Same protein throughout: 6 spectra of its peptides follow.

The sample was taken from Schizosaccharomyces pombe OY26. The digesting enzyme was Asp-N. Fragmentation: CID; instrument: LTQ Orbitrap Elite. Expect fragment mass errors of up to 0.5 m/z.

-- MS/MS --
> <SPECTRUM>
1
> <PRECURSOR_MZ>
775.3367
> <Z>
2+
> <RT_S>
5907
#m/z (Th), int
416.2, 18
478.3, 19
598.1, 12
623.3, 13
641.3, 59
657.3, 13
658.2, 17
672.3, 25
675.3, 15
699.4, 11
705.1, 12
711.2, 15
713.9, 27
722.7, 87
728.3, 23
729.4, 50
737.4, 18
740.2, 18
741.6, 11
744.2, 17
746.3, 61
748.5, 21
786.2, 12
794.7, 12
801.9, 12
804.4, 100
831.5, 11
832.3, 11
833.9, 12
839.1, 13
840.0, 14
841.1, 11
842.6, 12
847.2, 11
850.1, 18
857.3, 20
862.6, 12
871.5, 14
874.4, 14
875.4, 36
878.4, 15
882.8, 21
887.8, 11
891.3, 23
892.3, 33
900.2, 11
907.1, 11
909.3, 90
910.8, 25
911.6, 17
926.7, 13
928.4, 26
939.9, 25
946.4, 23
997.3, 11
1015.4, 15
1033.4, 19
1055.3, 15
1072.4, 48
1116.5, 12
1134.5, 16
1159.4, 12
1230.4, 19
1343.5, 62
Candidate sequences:
#1 DGNETSAAYYSALTS | 0.99
Annotated peaks:
ion	m/z
y5+	478.3
y6+	641.3
y7+	804.4
y8+	875.4
y9+	946.4
y10+	1033.4
y11+	1134.5
b4+	416.2
b7+	675.3
b8+	746.3
b9+	909.3
b10+	1072.4
b11+	1159.4
b12+	1230.4
b13+	1343.5
y6-H2O+	623.3
y8-H2O+	857.3
y10-H2O+	1015.4
y11-H2O+	1116.5
b7-H2O+	657.3
b7-NH3+	658.2
b8-H2O+	728.3
b9-H2O+	891.3
b9-NH3+	892.3

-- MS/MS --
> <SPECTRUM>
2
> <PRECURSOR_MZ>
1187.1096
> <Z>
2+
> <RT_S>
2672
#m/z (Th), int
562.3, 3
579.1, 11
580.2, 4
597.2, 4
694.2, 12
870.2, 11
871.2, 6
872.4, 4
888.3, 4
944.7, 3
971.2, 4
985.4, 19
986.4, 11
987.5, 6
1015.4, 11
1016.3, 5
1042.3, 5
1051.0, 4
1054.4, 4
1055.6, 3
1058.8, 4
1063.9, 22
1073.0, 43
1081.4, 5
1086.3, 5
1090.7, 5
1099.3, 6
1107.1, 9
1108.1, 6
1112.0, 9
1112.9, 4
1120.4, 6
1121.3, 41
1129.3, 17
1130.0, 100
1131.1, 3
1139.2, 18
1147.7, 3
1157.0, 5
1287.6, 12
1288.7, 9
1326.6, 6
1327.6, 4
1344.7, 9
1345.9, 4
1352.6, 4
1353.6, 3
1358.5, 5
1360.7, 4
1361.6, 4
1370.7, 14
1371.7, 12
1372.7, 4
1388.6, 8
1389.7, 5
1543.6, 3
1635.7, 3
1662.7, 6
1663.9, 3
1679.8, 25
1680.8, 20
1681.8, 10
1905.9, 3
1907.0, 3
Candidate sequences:
#1 DLKQFRQVGSKTPGHPETHNP | 0.99
Annotated peaks:
ion	m/z
y5+	597.2
y6+	694.2
y8+	888.3
y9+	985.4
y10+	1086.3
y13+	1358.5
y19++	1073.0
b8+	1015.4
b11+	1287.6
b12+	1388.6
b15+	1679.8
b17+	1905.9
y5-H2O+	579.1
y8-H2O+	870.2
b9-H2O+	1054.4
b12-H2O+	1370.7
b15-NH3+	1662.7
a12+	1360.7
y20++ or b20++	1129.3
y9+ iso1	986.4
b8+ iso1	1016.3
b11+ iso1	1288.7
b12+ iso1	1389.7
b15-NH3+ iso1	1663.9
b15+ iso1	1680.8
b17+ iso1	1907.0

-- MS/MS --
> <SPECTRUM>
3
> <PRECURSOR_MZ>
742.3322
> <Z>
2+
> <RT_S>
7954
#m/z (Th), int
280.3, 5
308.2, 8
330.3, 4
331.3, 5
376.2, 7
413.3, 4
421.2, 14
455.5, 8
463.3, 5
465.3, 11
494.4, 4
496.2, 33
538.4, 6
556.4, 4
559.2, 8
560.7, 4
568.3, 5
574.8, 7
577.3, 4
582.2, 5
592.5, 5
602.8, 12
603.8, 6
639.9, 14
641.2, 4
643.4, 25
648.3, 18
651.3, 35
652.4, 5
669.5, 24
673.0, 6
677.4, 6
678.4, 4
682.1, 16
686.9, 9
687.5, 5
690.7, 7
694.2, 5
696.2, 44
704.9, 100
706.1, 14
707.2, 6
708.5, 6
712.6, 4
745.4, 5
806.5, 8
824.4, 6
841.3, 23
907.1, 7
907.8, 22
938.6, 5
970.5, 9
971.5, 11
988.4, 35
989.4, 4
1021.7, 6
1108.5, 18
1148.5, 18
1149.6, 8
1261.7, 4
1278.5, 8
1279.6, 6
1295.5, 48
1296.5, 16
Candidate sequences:
#1 DLFSNYTFC[Carbamidomethyl]FLG | 0.98
Annotated peaks:
ion	m/z
y4+	496.2
y5+	643.4
y9+	1108.5
b3+	376.2
b4+	463.3
b5+	577.3
b7+	841.3
b8+	988.4
b9+	1148.5
b10+	1295.5
b5-H2O+	559.2
b7-NH3+	824.4
b8-H2O+	970.5
b8-NH3+	971.5
b10-NH3+	1278.5
b8+ iso1	989.4
b9+ iso1	1149.6
b10-NH3+ iso1	1279.6
b10+ iso1	1296.5

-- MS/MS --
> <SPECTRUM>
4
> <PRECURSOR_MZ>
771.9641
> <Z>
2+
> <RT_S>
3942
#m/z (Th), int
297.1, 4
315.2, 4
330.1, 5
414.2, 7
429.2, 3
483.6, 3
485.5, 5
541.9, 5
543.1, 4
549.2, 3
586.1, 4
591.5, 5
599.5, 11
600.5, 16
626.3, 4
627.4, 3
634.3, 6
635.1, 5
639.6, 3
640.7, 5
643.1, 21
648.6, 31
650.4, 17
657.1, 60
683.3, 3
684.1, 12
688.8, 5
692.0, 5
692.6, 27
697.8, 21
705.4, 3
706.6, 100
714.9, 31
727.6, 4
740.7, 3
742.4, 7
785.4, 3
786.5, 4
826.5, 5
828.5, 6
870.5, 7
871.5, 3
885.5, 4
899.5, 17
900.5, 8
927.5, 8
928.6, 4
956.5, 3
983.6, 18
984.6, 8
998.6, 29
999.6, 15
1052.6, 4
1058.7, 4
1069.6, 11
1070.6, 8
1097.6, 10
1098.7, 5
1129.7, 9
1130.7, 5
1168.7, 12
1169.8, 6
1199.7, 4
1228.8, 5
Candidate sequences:
#1 DKAVATRKLSEIVL | 0.99
Annotated peaks:
ion	m/z
y9+	1058.7
y10+	1129.7
y11+	1228.8
y12++	650.4
y13++	714.9
b3+	315.2
b4+	414.2
b7+	742.4
b8+	870.5
b9+	983.6
b10+	1070.6
b11+	1199.7
b11++	600.5
b12++	657.1
b13++	706.6
b3-H2O+	297.1
b10-H2O+	1052.6
b8+ iso1	871.5
b9+ iso1	984.6
y10+ iso1	1130.7

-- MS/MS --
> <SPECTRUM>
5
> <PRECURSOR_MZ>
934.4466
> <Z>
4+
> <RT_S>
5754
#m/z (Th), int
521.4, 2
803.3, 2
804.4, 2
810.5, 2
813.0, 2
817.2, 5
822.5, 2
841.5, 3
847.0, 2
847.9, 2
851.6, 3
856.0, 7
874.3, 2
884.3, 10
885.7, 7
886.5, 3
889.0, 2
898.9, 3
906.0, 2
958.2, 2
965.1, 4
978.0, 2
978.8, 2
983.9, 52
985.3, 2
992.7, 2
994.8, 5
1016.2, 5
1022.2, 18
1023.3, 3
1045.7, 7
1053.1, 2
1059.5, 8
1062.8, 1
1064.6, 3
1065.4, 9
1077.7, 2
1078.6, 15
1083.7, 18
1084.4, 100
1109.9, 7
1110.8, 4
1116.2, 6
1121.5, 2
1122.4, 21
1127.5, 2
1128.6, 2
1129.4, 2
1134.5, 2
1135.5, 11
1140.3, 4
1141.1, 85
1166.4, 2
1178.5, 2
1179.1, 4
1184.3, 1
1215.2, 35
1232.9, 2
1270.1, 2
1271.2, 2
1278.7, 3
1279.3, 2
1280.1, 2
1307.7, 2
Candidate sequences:
#1 DSIGLGEDGPTHQPIETFAHFRAMPNINC[Carbamidomethyl]WRPA | 0.99
Annotated peaks:
ion	m/z
y6+	803.3
y9+	1127.5
y16++	994.8
y21++	1278.7
y26+++	1022.2
b19++ or y25+++	983.9

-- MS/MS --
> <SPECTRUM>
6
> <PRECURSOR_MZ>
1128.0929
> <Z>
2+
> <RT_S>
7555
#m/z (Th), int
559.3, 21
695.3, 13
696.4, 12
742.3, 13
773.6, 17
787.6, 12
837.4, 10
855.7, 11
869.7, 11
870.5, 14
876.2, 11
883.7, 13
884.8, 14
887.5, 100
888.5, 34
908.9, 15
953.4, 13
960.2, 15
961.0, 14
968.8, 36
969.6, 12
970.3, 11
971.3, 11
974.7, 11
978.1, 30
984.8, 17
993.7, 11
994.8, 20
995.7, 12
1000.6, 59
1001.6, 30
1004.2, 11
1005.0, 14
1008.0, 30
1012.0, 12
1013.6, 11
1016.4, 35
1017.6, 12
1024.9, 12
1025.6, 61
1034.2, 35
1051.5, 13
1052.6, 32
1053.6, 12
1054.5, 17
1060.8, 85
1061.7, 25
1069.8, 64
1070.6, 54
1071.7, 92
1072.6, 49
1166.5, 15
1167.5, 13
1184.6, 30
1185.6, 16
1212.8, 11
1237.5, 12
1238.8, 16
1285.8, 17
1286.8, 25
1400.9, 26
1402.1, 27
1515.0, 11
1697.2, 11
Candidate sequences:
#1 TSSSYTDIDTLAINTIRTLAV | 0.99
Annotated peaks:
ion	m/z
y5+	559.3
y7+	773.6
y8+	887.5
y9+	1000.6
y10+	1071.7
y12+	1285.8
y13+	1400.9
b7+	742.3
b11+	1184.6
b20++	1069.8
y8-NH3+	870.5
b8-H2O+	837.4
b11-H2O+	1166.5
b12-H2O+	1237.5
y19++ or b19++	1034.2
y8+ iso1	888.5
y9+ iso1	1001.6
y10+ iso1	1072.6
b11-H2O+ iso1	1167.5
b11+ iso1	1185.6
y13+ iso1	1402.1

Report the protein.
Probable transketolase (SPBC2G5.05, Q9URM2).

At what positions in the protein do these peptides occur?
TSSSYTDIDTLAINTIRTLAV (2-22), DLKQFRQVGSKTPGHPETHNP (92-112), DLFSNYTFCFLG (150-161), DKAVATRKLSEIVL (357-370), DSIGLGEDGPTHQPIETFAHFRAMPNINCWRPA (473-505), DGNETSAAYYSALTS (506-520).

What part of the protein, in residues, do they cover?
A total of 116 of 685 residues (17%).